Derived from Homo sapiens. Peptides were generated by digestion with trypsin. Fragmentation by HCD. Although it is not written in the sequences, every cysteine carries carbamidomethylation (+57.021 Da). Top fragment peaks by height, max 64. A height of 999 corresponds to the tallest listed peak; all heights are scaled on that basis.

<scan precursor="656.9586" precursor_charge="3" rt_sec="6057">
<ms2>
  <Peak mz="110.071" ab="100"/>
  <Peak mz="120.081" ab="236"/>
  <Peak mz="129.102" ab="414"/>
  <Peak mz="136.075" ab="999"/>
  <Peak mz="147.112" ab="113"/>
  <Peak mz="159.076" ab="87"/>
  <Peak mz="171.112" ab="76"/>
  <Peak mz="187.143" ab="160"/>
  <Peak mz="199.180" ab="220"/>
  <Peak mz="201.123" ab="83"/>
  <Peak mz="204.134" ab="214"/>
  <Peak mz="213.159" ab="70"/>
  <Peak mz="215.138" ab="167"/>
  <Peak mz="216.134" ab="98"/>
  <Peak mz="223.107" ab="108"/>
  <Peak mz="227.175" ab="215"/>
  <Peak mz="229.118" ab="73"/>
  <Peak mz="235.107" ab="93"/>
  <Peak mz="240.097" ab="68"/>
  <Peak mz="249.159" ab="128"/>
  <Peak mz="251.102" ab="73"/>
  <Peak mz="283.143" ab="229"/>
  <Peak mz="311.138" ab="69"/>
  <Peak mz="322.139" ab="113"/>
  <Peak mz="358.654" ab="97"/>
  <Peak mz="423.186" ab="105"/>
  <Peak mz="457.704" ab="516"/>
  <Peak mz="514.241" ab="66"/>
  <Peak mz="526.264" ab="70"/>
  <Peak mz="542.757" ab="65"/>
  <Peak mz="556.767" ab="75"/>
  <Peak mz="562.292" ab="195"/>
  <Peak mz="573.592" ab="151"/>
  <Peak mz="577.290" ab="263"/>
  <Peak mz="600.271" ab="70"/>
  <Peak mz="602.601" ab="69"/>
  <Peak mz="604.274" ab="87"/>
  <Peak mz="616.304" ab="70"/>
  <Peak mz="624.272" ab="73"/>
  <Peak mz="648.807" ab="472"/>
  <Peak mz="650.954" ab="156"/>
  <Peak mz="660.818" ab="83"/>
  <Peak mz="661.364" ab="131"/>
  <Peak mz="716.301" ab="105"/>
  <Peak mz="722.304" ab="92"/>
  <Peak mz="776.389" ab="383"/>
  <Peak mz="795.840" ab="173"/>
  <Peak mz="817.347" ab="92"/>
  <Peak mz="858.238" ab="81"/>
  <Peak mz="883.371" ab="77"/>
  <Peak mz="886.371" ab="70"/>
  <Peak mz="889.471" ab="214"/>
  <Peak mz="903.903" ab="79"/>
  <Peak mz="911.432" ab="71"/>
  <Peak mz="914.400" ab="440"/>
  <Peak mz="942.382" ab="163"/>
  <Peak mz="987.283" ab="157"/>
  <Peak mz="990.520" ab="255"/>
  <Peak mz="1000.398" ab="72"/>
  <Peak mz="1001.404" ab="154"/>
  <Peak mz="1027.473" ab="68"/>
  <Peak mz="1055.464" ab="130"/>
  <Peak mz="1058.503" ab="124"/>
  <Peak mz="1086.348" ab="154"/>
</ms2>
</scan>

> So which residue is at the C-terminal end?
K, that is, lysine.

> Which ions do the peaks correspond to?
110.071 immonium H, 120.081 immonium F, 129.102 y1-H2O+, 136.075 immonium Y, 147.112 y1+, 171.112 internal-GL, 204.134 y2+, 216.134 internal-SK, 223.107 a2+, 251.102 b2+, 358.654 y6++, 457.704 y8++, 514.241 y9++, 526.264 b4+, 542.757 y10++, 573.592 y15+++, 600.271 y11++, 602.601 y16+++, 650.954 p-H2O+++, 716.301 y6+, 722.304 y13++, 795.840 y14++, 817.347 y7+, 883.371 b15++, 914.400 y8+, 942.382 b8+, 1027.473 a9+, 1055.464 b9+

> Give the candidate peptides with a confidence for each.
YSKFDEN[+0.9840]GLPTHDMEGK [high, 99%]